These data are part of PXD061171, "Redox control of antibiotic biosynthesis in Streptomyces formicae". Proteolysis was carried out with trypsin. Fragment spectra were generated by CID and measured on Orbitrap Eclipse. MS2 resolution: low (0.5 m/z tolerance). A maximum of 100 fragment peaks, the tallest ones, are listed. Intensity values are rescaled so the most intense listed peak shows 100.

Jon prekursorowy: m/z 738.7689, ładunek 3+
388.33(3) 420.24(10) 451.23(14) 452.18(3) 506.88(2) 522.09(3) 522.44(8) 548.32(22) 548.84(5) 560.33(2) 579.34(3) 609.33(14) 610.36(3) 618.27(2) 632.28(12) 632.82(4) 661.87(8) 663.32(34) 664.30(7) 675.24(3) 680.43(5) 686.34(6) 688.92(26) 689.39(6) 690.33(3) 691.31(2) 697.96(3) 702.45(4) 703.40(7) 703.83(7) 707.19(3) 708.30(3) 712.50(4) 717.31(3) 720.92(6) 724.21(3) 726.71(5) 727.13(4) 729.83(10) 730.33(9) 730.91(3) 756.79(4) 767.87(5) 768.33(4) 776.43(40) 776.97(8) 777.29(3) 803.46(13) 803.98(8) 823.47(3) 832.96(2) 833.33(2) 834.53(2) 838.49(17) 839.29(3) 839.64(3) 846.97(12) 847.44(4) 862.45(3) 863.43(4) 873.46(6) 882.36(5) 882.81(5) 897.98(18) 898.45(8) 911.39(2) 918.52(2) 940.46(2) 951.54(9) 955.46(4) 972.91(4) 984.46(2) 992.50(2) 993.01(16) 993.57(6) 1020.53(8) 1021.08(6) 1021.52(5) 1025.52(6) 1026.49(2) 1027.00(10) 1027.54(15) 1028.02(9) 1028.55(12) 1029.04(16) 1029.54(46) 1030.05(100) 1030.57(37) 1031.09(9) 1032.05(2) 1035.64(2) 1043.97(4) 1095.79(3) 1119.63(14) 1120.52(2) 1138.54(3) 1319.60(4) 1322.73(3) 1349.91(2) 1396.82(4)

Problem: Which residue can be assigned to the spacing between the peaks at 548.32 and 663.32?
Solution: That is a gap of 115.00, so it matches aspartate (D) (residue mass 115.03).

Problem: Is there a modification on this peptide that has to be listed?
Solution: Yes - a TMTpro tag on the N-terminus, a TMTpro tag on K5 and a TMTpro tag on K14.

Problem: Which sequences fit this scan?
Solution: (+304.21)-DAGDK(+304.21)PALTGASAK(+304.21) (prob. 99%)

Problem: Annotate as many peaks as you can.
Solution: 451.23: y1, 522.44: y2, 609.33: y3, 680.43: y4, 838.49: y6, 951.54: y7, 1119.63: y9, 560.33: y9^2+, 776.43: y10^2+, 897.98: y13^2+, 420.24: b1, 548.32: b3, 663.32: b4, 632.28: b7^2+, 688.92: b8^2+, 803.46: b11^2+, 846.97: b12^2+, 730.33: b9-H2O^2+, 452.18: y1 13C, 610.36: y3 13C, 664.30: b4 13C, 1120.52: y9 13C